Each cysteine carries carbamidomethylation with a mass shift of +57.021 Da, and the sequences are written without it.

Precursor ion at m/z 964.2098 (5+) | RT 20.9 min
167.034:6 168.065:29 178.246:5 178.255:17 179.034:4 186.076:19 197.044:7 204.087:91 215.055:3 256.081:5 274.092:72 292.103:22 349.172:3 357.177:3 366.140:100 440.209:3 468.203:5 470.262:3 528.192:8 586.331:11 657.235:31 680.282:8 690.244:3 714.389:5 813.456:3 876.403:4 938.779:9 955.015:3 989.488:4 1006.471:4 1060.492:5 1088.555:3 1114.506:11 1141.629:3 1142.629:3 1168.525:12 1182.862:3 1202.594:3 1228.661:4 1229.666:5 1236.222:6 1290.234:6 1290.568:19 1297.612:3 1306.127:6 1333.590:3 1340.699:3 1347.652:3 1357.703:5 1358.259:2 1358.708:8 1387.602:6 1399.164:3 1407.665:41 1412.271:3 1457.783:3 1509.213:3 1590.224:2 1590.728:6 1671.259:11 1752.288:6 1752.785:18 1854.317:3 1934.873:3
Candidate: LGHCPDPVLVNGEFSSSGPVN[Glycan:HexNAc4Hex5NeuAc2]VSDK isolated at M+1 [good]
Modified residues: an N-glycan of composition HexNAc4Hex5NeuAc2 on N21 | Intensity explained: 75% | Protein's organism: Homo sapiens | Observed mass: 4816.013 Da (M+1 peak) | Residues the ladder does not order: L1-C4, P5-D6, P7-V8, G12-V22, S23-K25
Matched peaks: 168.07: ox HexNAc-2H2O; 186.08: ox HexNAc-H2O; 204.09: ox HexNAc; 274.09: ox NeuAc-H2O; 292.10: ox NeuAc; 349.17: y3; 366.14: ox HexHexNAc; 440.21: a4; 468.20: b4; 528.19: ox Hex2HexNAc; 657.24: ox HexHexNAcNeuAc; 680.28: b6; 876.40: b8; 938.78: Y1 3+; 989.49: b9; 1006.47: Y2 3+; 1060.49: Y3 3+; 1088.56: b10; 1114.51: Y4 3+; 1168.53: Y5 3+; 1202.59: b11; 1306.13: Y0 2+; 1407.67: Y1 2+; 1509.21: Y2 2+; 1590.22: Y3 2+; 1590.73: Y3 2+ isotope; 1671.26: Y4 2+; 1752.29: Y5 2+; 1752.79: Y5 2+ isotope

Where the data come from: The biological material was derived from Homo sapiens. enzyme=trypsin. Instrument = Orbitrap Fusion Lumos; fragmentation = HCD.